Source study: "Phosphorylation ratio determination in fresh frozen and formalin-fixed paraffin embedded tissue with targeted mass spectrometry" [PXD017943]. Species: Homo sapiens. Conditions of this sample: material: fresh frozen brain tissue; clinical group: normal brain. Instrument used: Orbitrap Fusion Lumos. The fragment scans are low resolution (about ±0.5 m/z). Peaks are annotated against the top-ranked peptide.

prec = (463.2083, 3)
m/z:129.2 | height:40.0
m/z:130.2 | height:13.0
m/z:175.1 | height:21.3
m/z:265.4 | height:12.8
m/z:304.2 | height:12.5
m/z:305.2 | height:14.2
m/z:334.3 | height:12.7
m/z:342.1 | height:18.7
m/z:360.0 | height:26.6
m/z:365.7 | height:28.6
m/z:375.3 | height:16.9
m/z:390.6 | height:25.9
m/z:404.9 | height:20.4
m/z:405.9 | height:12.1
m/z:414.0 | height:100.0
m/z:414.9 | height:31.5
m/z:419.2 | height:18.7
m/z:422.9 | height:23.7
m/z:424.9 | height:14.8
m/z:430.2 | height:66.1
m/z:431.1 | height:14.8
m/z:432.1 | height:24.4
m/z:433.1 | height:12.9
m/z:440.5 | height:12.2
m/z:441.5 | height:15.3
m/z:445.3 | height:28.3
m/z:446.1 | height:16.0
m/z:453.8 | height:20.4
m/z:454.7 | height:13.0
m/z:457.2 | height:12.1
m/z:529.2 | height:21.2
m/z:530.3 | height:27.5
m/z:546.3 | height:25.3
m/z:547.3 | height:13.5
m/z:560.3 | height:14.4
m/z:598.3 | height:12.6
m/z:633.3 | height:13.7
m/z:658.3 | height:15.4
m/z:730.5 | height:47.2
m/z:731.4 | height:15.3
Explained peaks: 175.1 is y1 | 375.3 is y3 | 546.3 is y5 | 633.3 is y6 | 730.5 is y7 | 365.7 is y7++ | 305.2 is b2 | 530.3 is b4 | 658.3 is b5 | 304.2 is b3-H3PO4 | 560.3 is b5-H3PO4 | 432.1 is b4-H3PO4 or y4 | 731.4 is y7 isotope
Peptide matches: {"HS(ph)PQQPSNGSLR": "99%"}
Chemical formula: C53H87N20O22P | Share of listed intensity explained: 31% | Backbone bonds with an ion: 7 of 11 | Source protein: Tight junction protein 1 (TJP1, Q07157) | Location: 328-339 | Taxon: Homo sapiens | Neutral mass: 1386.603 Da